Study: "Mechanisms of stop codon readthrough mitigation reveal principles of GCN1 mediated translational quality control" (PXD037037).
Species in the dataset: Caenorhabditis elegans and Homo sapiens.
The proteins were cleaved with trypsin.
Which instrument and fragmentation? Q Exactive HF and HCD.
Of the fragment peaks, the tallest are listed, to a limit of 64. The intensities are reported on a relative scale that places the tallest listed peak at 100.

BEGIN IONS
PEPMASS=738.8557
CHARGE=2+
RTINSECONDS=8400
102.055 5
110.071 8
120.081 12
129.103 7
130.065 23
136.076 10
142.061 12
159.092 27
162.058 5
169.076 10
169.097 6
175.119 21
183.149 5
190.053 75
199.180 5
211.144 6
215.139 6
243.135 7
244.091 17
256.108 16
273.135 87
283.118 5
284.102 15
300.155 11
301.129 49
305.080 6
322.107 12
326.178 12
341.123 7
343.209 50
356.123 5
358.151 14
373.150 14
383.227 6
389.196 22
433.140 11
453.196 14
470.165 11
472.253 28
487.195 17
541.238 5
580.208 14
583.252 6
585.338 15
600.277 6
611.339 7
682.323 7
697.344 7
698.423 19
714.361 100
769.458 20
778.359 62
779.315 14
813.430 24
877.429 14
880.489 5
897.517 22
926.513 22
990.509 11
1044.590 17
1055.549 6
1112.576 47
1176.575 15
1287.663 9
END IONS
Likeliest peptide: NWGELVPIDM(ox)MR (confidence 0.50); alternatively NWGELVPIDMM(ox)R (confidence 0.45)
Source protein: NADH dehydrogenase [ubiquinone] 1 beta subcomplex subunit 8, mitochondrial (ndub-8, Q9XWJ5)
Location: 120-131
Taxon: Caenorhabditis elegans
Annotation (first sequence): 714.361: y(6)-CH4SO; 273.135: a(2); 778.359: y(6); 301.129: b(2); 1112.576: y(10)-CH4SO; 159.092: immonium W; 813.430: y(7)-CH4SO; 926.513: y(8)-CH4SO; 389.196: y(3)-CH4SO; 175.119: y(1); 487.195: b(4); 1176.575: y(10); 284.102: b(2)-NH3; 877.429: y(7); 453.196: y(3); 358.151: b(3); 373.150: internal WGE; 300.155: internal GEL; 470.165: b(4)-NH3; 990.509: y(8); 682.323: b(6)-NH3; 341.123: b(3)-NH3; 583.252: b(5)-NH3; 600.277: b(5); 1055.549: y(9)-CH4SO; 283.118: b(2)-H2O; 102.055: immonium E